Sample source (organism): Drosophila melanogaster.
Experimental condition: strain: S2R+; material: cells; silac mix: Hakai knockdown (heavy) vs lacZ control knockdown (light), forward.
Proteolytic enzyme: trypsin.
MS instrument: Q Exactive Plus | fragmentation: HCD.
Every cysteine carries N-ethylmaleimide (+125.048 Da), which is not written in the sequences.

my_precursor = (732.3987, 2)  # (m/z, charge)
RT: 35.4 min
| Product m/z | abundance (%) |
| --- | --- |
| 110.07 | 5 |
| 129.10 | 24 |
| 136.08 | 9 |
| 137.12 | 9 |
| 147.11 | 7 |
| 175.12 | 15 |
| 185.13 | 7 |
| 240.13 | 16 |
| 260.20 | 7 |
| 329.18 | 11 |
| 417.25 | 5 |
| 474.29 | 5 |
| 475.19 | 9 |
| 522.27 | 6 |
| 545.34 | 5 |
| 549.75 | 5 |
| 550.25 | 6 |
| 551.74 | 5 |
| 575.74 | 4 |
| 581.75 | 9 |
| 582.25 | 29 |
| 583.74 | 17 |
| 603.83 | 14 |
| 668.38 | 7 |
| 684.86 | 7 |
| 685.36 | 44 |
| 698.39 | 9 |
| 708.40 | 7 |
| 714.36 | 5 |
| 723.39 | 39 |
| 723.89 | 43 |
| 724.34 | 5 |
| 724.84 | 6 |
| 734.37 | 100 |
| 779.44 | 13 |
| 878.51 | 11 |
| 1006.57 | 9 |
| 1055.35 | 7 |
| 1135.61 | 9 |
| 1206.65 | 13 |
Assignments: imm. Y at 136.08 | y1 at 175.12 | b2-H2O at 240.13 | b3 at 329.18 | y3 at 417.25 | y4 at 545.34 | y10²⁺ at 603.83 | b6 at 685.36 | y5 at 708.40 | prec-H2O²⁺ at 723.39 | prec-H2O²⁺ iso1 at 723.89 | y6 at 779.44 | y7 at 878.51 | y8 at 1006.57 | y9 at 1135.61 | y10 at 1206.65
Suggested sequence: EKAEQVAYKLER - confident
Molecular formula: C64H106N18O21
Calculated monoisotopic mass: 1462.7780 Da
Matched intensity: 47%
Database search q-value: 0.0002
Protein's organism: Drosophila melanogaster
Measured neutral mass: 1462.783 Da
Residues whose order the peaks leave open: E1-K2, L10-E11